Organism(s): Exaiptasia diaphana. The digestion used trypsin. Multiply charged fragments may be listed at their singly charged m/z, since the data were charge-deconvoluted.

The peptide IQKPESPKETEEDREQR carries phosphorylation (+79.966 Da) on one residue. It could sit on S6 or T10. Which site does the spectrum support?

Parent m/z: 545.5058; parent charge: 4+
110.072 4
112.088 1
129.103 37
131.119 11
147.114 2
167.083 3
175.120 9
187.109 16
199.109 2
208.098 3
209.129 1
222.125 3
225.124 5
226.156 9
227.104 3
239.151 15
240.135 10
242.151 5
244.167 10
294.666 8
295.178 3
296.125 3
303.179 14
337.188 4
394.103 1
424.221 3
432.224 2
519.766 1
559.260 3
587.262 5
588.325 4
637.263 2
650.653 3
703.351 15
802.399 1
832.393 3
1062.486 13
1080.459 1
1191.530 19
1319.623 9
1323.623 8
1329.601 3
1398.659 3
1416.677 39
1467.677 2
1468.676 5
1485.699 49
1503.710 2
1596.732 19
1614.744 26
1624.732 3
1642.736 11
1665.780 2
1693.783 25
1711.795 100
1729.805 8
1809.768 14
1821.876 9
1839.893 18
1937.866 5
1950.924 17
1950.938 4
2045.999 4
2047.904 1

ion(s): y8 at 1062.486, y9 at 1191.530 and y11 at 1416.677 | fits: S6 | does not fit: T10. The peptide is IQKPES[Phospho]PKETEEDREQR, with the modification on S6.

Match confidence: 0.99
Assignments: imm(R-NH3) 112.09, y1 175.12, PE-CO internal 199.11, b2-NH3 225.12, KP internal 226.16, PE internal 227.10, b2 242.15, y4 2+ 294.67, y2 303.18, PES[Phospho] internal 394.10, y3 432.22, y9-H2O 2+ 587.26, y4 588.33, y5 703.35, y6 832.39, y8 1062.49, y9 1191.53, y10 1319.62, y11-H2O 1398.66, y11 1416.68, y12-H3PO4 1485.70, y13-H3PO4 1614.74, y14-H3PO4 1711.80, y14 1809.77, y15-H3PO4 1839.89, y15 1937.87, y16-H2O 2047.90